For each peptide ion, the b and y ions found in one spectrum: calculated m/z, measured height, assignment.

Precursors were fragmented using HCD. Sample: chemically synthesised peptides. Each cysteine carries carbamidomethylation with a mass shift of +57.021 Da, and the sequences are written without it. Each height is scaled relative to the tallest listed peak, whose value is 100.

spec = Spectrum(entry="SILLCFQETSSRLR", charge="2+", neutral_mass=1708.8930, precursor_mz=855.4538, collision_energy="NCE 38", msms=[(175.119, 28, "y1"), (201.123, 100, "b2"), (288.203, 8, "y2"), (314.207, 71, "b3"), (427.292, 10, "b4"), (444.304, 3, "y3"), (488.762, 2, "y8(2+)"), (531.336, 2, "y4"), (562.296, 7, "y9(2+)"), (587.322, 2, "b5"), (618.368, 3, "y5"), (642.312, 14, "y10(2+)"), (698.854, 16, "y11(2+)"), (719.416, 12, "y6"), (755.396, 21, "y12(2+)"), (811.938, 2, "y13(2+)"), (848.458, 5, "y7"), (862.449, 1, "b7"), (976.517, 8, "y8"), (1123.585, 9, "y9"), (1266.604, 35, "b11"), (1283.616, 12, "y10"), (1396.700, 6, "y11"), (1422.705, 3, "b12"), (1509.784, 2, "y12"), (1535.789, 2, "b13")])

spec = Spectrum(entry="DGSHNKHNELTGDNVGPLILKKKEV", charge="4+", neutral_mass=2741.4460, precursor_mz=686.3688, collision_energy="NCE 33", msms=[(118.086, 5, "y1"), (173.056, 5, "b2"), (211.143, 13, "y5(3+)"), (247.129, 2, "y2"), (316.211, 2, "y5(2+)"), (324.227, 7, "y8(3+)"), (372.753, 3, "y6(2+)"), (375.224, 19, "y3"), (388.675, 4, "b7(2+)"), (397.147, 7, "b4"), (429.295, 5, "y7(2+)"), (445.697, 11, "b8(2+)"), (469.208, 6, "b13(3+)"), (485.837, 4, "y8(2+)"), (503.319, 21, "y4"), (507.222, 5, "b14(3+)"), (510.218, 27, "b9(2+)"), (511.190, 7, "b5"), (534.363, 30, "y9(2+)"), (559.252, 7, "b16(3+)"), (562.874, 28, "y10(2+)"), (566.760, 34, "b10(2+)"), (612.408, 4, "y11(2+)"), (617.284, 15, "b11(2+)"), (631.414, 24, "y5"), (639.284, 9, "b6"), (645.795, 10, "b12(2+)"), (669.429, 7, "y12(2+)"), (703.308, 47, "b13(2+)"), (726.943, 4, "y13(2+)"), (744.498, 34, "y6"), (755.454, 12, "y14(2+)"), (760.330, 100, "b14(2+)"), (805.977, 21, "y15(2+)"), (809.864, 20, "b15(2+)"), (838.375, 49, "b16(2+)"), (857.582, 19, "y7"), (862.519, 10, "y16(2+)"), (886.901, 3, "b17(2+)"), (890.386, 3, "b8"), (943.443, 6, "b18(2+)"), (970.666, 7, "y8"), (1019.429, 4, "b9"), (1067.719, 13, "y9"), (1124.740, 12, "y10"), (1132.513, 3, "b10")])

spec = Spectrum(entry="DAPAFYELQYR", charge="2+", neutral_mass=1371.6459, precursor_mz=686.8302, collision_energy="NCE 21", msms=[(175.119, 1, "y1"), (187.071, 2, "b2"), (284.124, 3, "b3"), (338.182, 3, "y2"), (355.161, 5, "b4"), (466.241, 2, "y3"), (502.230, 5, "b5"), (509.753, 1, "y7(2+)"), (579.325, 3, "y4"), (593.798, 100, "y9(2+)"), (629.317, 1, "y10(2+)"), (665.293, 2, "b6"), (708.367, 5, "y5"), (794.336, 1, "b7"), (871.431, 12, "y6"), (907.420, 1, "b8"), (1018.499, 7, "y7"), (1035.478, 1, "b9"), (1089.536, 3, "y8"), (1186.589, 3, "y9"), (1198.542, 1, "b10")])

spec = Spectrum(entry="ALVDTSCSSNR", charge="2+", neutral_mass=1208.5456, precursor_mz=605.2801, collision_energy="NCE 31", msms=[(175.119, 8, "y1"), (185.128, 61, "b2"), (284.197, 7, "b3"), (289.162, 2, "y2"), (355.648, 1, "y6(2+)"), (376.194, 4, "y3"), (399.224, 4, "b4"), (406.172, 4, "y7(2+)"), (463.226, 12, "y4"), (513.219, 5, "y9(2+)"), (623.257, 21, "y5"), (710.289, 37, "y6"), (811.336, 52, "y7"), (926.363, 100, "y8"), (1025.432, 64, "y9")])